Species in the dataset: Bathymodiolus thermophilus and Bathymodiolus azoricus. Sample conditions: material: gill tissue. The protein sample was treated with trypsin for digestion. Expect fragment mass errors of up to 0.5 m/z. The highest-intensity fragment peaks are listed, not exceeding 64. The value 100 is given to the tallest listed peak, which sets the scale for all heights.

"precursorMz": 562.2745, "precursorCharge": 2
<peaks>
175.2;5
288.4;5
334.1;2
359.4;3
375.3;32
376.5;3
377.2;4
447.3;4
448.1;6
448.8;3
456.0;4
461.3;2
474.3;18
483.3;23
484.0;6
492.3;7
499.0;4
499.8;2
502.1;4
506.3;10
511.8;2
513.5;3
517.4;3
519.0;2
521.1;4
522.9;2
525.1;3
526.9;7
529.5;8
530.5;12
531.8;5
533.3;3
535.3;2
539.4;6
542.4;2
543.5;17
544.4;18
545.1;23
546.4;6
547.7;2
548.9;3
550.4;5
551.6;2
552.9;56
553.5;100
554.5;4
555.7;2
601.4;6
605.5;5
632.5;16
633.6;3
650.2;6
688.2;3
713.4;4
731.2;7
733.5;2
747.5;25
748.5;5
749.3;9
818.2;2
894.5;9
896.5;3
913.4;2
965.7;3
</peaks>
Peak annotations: 175.2 is y1, 288.4 is y2, 375.3 is y3, 632.5 is y6, 747.5 is y7, 894.5 is y8, 965.7 is y9, 483.3 is y9++, 377.2 is b4, 492.3 is b5, 650.2 is b7, 749.3 is b8, 543.5 is y5-H2O, 544.4 is y5-NH3, 545.1 is b6-H2O, 474.3 is y4 or b5-H2O, 553.5 is prec-H2O++, 376.5 is y3 isotope, 633.6 is y6 isotope, 748.5 is y7 isotope
Suggested sequence: ASAM[+15.9949]DASVSLR, 99%
PTMs: oxidation on M4 | Formula: C44H78N14O18S | Calculated monoisotopic mass: 1122.5339 Da | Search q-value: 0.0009 | Precursor neutral mass: 1122.534 Da | Order not fixed by the main ion series: A1-S2, A6-S7